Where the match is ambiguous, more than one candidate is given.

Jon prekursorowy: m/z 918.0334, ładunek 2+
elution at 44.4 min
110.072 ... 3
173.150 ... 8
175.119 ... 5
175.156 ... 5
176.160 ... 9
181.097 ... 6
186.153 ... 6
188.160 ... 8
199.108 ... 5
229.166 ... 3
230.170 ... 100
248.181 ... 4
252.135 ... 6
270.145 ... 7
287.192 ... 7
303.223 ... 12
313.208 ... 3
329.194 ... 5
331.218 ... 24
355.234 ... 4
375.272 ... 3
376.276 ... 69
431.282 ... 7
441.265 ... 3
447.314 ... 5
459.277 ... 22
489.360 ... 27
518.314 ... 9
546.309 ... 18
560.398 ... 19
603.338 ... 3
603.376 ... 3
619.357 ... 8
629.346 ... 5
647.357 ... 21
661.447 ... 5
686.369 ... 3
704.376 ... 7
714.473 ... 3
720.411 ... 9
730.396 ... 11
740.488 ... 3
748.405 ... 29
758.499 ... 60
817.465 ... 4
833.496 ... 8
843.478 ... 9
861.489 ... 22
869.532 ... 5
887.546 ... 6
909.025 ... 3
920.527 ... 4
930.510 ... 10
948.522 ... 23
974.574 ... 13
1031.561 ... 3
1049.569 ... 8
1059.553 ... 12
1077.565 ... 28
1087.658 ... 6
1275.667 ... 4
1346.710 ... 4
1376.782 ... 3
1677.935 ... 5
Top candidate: (tmt)-TQSTTLSEPTAIK(tmt)
ID confidence: 0.99
Elemental formula: C74[13C]8H141N17[15N]2O27; Intensity explained: 84%; Bond coverage: 12 of 12; Source protein: Dystrophin (Dmd, P11531); Precursor neutral mass: 1834.052 Da; Residues the ladder does not order: none
Fragment assignments:
- 376.276: y1
- 489.360: y2
- 560.398: y3
- 661.447: y4
- 758.499: y5
- 887.546: y6
- 974.574: y7
- 1087.658: y8
- 1376.782: y11
- 331.218: b1
- 459.277: b2
- 546.309: b3
- 647.357: b4
- 748.405: b5
- 861.489: b6
- 948.522: b7
- 1077.565: b8
- 1275.667: b10
- 1346.710: b11
- 740.488: y5-H2O
- 869.532: y6-H2O
- 441.265: b2-H2O
- 629.346: b4-H2O
- 730.396: b5-H2O
- 843.478: b6-H2O
- 930.510: b7-H2O
- 1059.553: b8-H2O
- 303.223: a1
- 431.282: a2
- 518.314: a3
- 720.411: a5
- 833.496: a6
- 920.527: a7
- 1049.569: a8
- 909.025: precursor-H2O²⁺
- 181.097: PT-H2O internal
- 199.108: PT internal
- 252.135: PTA-H2O internal
- 270.145: PTA internal
- 230.170: tag ion

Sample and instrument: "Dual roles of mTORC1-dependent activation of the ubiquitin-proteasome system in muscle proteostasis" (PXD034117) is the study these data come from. Derived from Mus musculus. Sample conditions: material: skeletal muscle. The proteins were cleaved with trypsin. Measured on Q Exactive HF.